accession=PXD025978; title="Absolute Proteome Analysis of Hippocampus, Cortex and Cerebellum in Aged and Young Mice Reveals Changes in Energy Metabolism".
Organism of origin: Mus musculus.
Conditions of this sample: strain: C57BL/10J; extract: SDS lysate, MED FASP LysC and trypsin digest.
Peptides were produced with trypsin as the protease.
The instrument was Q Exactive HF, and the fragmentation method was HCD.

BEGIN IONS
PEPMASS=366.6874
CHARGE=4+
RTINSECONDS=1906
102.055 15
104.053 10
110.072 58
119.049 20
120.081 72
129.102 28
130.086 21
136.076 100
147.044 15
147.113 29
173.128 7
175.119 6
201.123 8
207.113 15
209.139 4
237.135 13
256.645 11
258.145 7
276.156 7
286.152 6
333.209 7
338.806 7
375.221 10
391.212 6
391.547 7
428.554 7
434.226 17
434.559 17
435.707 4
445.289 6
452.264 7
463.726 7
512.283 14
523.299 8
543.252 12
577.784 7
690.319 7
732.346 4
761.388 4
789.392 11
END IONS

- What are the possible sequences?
  1. YERQEFVHVEK, probability 0.99

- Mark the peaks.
  102.055  imm(E)
110.072  imm(H)
120.081  imm(F)
129.102  y1-H2O
130.086  y1-NH3
136.076  imm(Y)
147.113  y1
209.139  int(VH-CO)
237.135  int(VH)
256.645  y4++
258.145  y2-H2O
276.156  y2
286.152  int(ER)
375.221  y3
391.212  y9+++
391.547  y9+++ isotope
434.226  y10+++
434.559  y10+++ isotope
512.283  y4
543.252  int(ERQE)

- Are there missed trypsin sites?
  No cut occurred after R3, so the count is 1.

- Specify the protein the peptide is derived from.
  ArfGAP with dual PH domains 1 (Adap1, E9PY16), residues 113 to 123.